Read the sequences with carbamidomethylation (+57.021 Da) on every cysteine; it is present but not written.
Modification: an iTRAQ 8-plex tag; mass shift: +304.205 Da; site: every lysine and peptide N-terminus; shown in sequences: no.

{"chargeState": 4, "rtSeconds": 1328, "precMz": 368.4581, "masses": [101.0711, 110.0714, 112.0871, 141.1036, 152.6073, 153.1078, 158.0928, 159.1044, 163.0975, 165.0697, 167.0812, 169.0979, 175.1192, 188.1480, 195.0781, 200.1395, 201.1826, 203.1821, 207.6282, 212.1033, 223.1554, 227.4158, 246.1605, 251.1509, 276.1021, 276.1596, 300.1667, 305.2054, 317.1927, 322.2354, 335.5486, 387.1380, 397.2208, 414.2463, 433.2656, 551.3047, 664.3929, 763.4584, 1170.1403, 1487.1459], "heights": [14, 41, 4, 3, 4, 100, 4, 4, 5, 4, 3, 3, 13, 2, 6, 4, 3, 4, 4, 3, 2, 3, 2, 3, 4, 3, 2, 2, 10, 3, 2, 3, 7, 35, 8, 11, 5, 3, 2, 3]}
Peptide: QM[Oxidation]QVLHPAAR [secure, 99%]
Modified residues: oxidation on M2
Chemical formula: C56[13C]7H107N20[15N]O17S
Error: -3.2 ppm
Bonds covered: 8 of 9
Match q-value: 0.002
Residues the ladder does not order: M2-Q3
Peak identities: 110.0714: imm(H), 414.2463: y(4), 101.0711: imm(Q), 175.1192: y(1), 551.3047: y(5), 317.1927: y(3), 433.2656: b(1), 397.2208: y(4)-NH3, 664.3929: y(6), 112.0871: imm(R-NH3), 158.0928: y(1)-NH3, 207.6282: y(4)^2, 276.1021: internal-M[Oxidation]Q, 763.4584: y(7), 141.1036: internal-PA-CO, 251.1509: internal-LH, 169.0979: internal-PA, 276.1596: y(5)^2, 300.1667: y(3)-NH3, 223.1554: internal-LH-CO, 246.1605: y(2)

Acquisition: organism=Capra hircus. Experimental condition: strain: Anhui white goat; material: ovary; itraq mix: prepubertal and pubertal ovaries. Digested with trypsin. Spectrometer: Q Exactive HF.